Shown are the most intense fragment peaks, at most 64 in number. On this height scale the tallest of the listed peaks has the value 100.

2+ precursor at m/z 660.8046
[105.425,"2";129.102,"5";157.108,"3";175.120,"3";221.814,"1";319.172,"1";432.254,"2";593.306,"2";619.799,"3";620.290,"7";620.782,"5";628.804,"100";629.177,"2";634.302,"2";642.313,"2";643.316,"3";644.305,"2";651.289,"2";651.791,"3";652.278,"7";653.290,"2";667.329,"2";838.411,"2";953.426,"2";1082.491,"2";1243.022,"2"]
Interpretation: RFPHEM[Oxidation]SGGMR
Chance of being right: 0.35
Also possible: RFPHEMSGGM[Oxidation]R 0.25
Observed mass: 1319.595 Da
Assignments (best match): 157.11 [y1-H2O]; 175.12 [y1]; 628.80 [precursor-CH4SO²⁺]; 651.79 [precursor-H2O²⁺]; 652.28 [precursor-NH3²⁺]; 667.33 [b5]; 953.43 [y9-CH4SO]; 1082.49 [b10-CH4SO]

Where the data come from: This one is from Acididesulfobacillus acetoxydans. The sample: strain: DSM 29876; material: cells; medium: anoxic basal medium with glycerol and yeast extract; time: mid-exponential phase; treatment: nitrate as electron acceptor (20 mM nitrate). The protein sample was treated with trypsin for digestion. Instrument = Orbitrap Exploris 480; fragmentation = HCD.